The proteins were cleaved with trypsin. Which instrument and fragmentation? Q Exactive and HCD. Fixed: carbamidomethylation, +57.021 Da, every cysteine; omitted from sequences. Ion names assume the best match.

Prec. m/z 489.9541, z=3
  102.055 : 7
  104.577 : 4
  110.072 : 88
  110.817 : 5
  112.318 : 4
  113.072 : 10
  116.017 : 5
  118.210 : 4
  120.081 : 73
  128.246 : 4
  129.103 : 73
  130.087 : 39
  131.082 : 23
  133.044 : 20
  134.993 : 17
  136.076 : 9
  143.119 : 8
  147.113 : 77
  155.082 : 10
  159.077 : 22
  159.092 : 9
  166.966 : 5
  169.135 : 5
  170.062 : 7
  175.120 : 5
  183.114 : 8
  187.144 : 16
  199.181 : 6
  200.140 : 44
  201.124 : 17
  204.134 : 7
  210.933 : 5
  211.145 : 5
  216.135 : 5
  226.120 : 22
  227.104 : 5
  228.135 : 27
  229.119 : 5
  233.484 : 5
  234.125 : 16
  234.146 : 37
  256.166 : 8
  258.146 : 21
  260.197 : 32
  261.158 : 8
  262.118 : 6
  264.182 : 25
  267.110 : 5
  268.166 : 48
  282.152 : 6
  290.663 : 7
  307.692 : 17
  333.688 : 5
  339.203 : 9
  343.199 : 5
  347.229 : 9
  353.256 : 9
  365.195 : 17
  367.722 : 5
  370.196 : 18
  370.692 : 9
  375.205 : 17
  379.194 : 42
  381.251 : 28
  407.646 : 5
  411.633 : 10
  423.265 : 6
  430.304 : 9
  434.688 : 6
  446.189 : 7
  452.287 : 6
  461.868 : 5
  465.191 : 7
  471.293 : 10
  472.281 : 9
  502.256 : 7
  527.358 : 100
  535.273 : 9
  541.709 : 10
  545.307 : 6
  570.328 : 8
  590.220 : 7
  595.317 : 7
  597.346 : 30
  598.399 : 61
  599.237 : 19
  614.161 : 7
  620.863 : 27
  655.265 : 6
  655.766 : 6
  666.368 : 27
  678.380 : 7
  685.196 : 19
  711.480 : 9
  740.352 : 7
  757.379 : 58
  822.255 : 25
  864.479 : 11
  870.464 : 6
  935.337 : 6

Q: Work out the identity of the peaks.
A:
mz,ion
147.11,y1
260.20,y2
187.14,y3^2
430.30,y4
527.36,y5
264.18,y5^2
598.40,y6
711.48,y7
620.86,y11^2
228.14,b2
597.35,b5
757.38,b6
379.19,b6^2
870.46,b7
129.10,y1-18
130.09,y1-17
290.66,b5-17^2
740.35,b6-17
200.14,a2
226.12,internal-APG
268.17,internal-PGL
339.20,internal-LAPG
381.25,internal-PGLI
133.04,immonium C(cam)

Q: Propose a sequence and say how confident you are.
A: NIRVNCLAPGLIK [0.99]

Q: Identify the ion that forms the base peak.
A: Identity of m/z 527.358: y5 - the last 5 residues (PGLIK), charge 1+.

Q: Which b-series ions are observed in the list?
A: b2, b5, b6 and b7.